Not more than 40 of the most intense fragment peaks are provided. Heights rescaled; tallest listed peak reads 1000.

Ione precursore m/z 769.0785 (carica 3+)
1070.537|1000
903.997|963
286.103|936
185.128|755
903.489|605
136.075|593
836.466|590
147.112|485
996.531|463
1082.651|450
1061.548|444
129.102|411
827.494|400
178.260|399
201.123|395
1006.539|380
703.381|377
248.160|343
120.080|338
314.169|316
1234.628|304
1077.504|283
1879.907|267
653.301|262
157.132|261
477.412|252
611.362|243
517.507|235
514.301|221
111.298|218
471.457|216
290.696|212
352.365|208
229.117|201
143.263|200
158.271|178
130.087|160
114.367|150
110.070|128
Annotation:
m/z 147.112: y1 +K
m/z 827.494: y9
m/z 1082.651: y12 +GVV
m/z 903.489: y19++
m/z 996.531: y20++ +W
m/z 185.128: b2 +IA
m/z 314.169: b3 +E
m/z 129.102: y1-H2O
m/z 130.087: y1-NH3
m/z 157.132: a2
m/z 110.070: immonium H
m/z 903.997: y19++ M+1
Peptide matches:
1. IAEWADITN[+0.9840]AHGVVGPGIVSGLK (85%)
2. other (15%)
Bond coverage: 6 of 22
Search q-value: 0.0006
Observed mass: 2304.214 Da
Order taken from the database: I1-A2, A5-H11, G12-V14, G15-L22

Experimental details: The sample: organism: Saccharomyces cerevisiae. The peptides result from digestion with trypsin. Dissociation method: HCD.